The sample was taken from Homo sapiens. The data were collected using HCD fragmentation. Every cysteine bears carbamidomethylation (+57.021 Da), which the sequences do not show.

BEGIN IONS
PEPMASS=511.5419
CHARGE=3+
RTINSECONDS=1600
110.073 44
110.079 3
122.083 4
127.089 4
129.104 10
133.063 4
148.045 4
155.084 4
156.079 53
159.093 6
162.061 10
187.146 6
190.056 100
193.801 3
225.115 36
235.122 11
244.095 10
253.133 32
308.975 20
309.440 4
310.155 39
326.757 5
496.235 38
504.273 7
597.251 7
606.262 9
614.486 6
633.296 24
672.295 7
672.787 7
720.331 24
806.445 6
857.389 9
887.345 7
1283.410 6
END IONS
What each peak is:
190.056: b1
156.079: y1
110.073: immonium H
310.155: y3
496.235: y4
253.133: y2
720.331: y6
633.296: y5
235.122: y2-H2O
244.095: internal DQ
162.061: a1
857.389: y7
606.262: y10-NH3^2+
159.093: immonium W
155.084: internal GP
127.089: internal GP-CO
Proposed sequence: (+42.01)-M(+15.99)DQNEHSHWGPH
Confidence in the match: 0.99
Mods: acetylation on the N-terminus and oxidation on M1
Molecular formula: C64H85N21O22S
Calculated mass: 1531.5899 Da
From protein: GTPase IMAP family member 2 (GIMAP2, Q9UG22)
Taxon: Homo sapiens
Stretches of unproven order: D2-E5